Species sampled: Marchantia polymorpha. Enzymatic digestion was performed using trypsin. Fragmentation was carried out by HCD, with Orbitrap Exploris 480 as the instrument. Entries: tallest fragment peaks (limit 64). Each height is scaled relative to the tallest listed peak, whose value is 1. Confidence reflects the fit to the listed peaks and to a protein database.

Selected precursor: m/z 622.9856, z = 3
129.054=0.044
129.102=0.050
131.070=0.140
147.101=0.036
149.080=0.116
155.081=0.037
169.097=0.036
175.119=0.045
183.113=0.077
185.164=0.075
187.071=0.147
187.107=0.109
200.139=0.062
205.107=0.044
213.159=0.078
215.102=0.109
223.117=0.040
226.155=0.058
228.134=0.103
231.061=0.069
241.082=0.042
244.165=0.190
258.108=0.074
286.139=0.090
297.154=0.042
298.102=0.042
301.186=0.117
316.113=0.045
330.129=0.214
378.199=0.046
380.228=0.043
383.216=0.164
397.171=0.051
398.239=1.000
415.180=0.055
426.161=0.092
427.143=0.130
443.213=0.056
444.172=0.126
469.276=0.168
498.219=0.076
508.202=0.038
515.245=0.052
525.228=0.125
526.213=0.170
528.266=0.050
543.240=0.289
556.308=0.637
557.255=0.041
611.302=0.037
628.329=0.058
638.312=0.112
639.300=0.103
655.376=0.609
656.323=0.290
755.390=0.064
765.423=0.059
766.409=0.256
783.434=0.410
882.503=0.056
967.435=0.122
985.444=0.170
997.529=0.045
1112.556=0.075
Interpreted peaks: 244.165 = y2 +PK, 301.186 = y3 +G, 398.239 = y4 +P, 469.276 = y5 +A, 556.308 = y6 +S, 655.376 = y7 +V, 783.434 = y8 +Q, 882.503 = y9 +V, 997.529 = y10 +D, 1112.556 = y11 +D, 258.108 = b2 +QE, 444.172 = b4 +GE, 543.240 = b5 +V, 656.323 = b6 +I, 755.390 = b7 +V, 985.444 = b9 +DD, 129.102 = y1-H2O, 226.155 = y2-H2O, 380.228 = y4-H2O, 765.423 = y8-H2O, 766.409 = y8-NH3, 383.216 = y8-H2O 2+, 241.082 = b2-NH3, 298.102 = b3-NH3, 426.161 = b4-H2O, 427.143 = b4-NH3, 525.228 = b5-H2O, 526.213 = b5-NH3, 638.312 = b6-H2O, 639.300 = b6-NH3, 967.435 = b9-H2O, 515.245 = a5, 628.329 = a6, 155.081 = internal-PG, 169.097 = internal-AP, 185.164 = internal-VI-CO, 187.071 = internal-EG, 187.107 = internal-VS, 200.139 = internal-VQ-CO, 213.159 = internal-VI, 215.102 = internal-VD, 228.134 = internal-VQ, 231.061 = internal-DD, 286.139 = internal-GEV, 316.113 = internal-EGE, 330.129 = internal-VDD, 415.180 = internal-EGEV, 443.213 = internal-IVDD
Sequences that fit:
  QEGEVIVDDVQVSAPGPK | high, 99%
Mods: none; Chemical formula: C80H131N21O30; Calculated monoisotopic mass: 1865.9371 Da; Error: -1.1 ppm; Share of listed intensity explained: 89%; Bonds covered: 14 of 17; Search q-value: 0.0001; Measured neutral mass: 1865.935 Da